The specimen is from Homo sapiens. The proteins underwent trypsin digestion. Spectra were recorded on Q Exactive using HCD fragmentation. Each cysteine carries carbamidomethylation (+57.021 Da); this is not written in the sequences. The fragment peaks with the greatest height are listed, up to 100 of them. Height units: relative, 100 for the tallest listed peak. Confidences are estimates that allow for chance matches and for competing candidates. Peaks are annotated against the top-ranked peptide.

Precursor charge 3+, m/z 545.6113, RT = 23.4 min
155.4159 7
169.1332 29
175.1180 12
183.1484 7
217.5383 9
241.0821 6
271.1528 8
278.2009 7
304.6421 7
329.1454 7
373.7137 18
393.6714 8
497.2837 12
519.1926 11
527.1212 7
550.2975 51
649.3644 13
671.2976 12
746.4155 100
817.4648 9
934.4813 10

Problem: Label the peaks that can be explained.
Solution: y1 = 175.1180, y4 = 550.2975, y5 = 649.3644, y6 = 746.4155, y6²⁺ = 373.7137, y7 = 817.4648, b3 = 329.1454, b6 = 671.2976

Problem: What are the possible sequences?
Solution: VNDVNEFAPVFVER
Reliability: very high, 99%

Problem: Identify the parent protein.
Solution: Calsyntenin-3 (CLSTN3, Q9BQT9), residues 135 to 148.